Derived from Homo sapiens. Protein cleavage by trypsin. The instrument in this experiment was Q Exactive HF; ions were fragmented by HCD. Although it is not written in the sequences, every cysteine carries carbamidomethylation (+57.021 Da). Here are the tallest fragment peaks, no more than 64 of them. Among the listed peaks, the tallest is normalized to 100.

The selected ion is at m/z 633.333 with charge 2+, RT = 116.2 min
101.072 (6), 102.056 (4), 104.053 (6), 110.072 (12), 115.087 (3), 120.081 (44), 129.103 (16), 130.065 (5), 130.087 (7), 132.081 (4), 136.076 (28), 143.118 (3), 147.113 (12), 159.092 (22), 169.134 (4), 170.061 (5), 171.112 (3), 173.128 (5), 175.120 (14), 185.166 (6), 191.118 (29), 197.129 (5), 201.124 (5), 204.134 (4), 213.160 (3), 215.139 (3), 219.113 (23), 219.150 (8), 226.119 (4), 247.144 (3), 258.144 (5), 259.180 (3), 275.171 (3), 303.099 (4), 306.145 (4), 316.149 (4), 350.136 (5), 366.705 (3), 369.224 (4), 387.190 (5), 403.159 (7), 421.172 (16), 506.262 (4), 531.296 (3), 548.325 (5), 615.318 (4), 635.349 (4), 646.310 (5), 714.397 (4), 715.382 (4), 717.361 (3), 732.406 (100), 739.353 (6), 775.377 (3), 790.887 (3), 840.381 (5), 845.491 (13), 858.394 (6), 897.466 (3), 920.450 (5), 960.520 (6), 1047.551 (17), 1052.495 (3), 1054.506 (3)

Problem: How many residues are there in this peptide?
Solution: Its length is 11 residues.

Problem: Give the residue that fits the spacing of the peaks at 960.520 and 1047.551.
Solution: The gap comes to 87.031. The residue that fits is serine (S), residue mass 87.032.

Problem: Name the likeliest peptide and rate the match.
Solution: AFSDIPSPYLR, probability 0.99

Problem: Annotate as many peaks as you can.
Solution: 120.08 = immonium F, 136.08 = immonium Y, 175.12 = y1, 191.12 = a2, 219.11 = b2, 306.15 = b3, 316.15 = int(SDI), 350.14 = int(FSD), 366.71 = y6^2, 403.16 = b4-H2O, 421.17 = b4, 531.30 = y4-NH3, 548.33 = y4, 635.35 = y5, 714.40 = y6-H2O, 715.38 = y6-NH3, 732.41 = y6, 845.49 = y7, 960.52 = y8, 1047.55 = y9